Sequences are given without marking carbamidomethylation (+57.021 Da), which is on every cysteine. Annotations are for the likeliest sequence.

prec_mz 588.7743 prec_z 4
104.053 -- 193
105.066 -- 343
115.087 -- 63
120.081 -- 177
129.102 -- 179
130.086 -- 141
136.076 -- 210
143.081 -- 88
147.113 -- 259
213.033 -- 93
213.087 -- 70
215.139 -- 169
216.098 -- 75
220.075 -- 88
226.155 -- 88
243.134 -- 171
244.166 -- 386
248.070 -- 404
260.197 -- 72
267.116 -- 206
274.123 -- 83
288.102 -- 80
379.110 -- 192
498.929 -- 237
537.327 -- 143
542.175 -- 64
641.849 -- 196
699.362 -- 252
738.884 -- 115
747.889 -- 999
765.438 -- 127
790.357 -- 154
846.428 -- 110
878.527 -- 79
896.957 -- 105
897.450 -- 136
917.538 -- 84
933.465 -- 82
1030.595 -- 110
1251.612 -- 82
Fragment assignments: {"y12(2+)": 747.889, "b2": 248.070, "y2": 244.166, "y1": 147.113, "y11(2+)": 699.362, "y12(3+)": 498.929, "imm(Y)": 136.076, "y10(2+)": 641.849, "imm(M)": 104.053, "b3": 379.110, "y1-H2O": 129.102, "imm(F)": 120.081, "y4": 537.327, "y1-NH3": 130.086, "y15-NH3(2+)": 897.450, "y6": 765.438, "y12-H2O(2+)": 738.884, "y14-H2O(2+)": 846.428, "y15-H2O(2+)": 896.957, "a2": 220.075, "y2-H2O": 226.155, "y7": 878.527, "int. TN": 216.098, "int. PD": 213.087, "b4": 542.175}
Best candidate: SCMYTNTPDEQFILDRHPK, 99%
Molecular formula: C101H154N28O33S2 | Mass error: +0.3 ppm | Explained intensity: 73% | Bond coverage: 11 of 18 | Organism: Homo sapiens | Measured neutral mass: 2351.068 Da

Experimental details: Source species: Homo sapiens. The sample: method: Q Exactive, LC-MS/MS. Acquired with HCD fragmentation.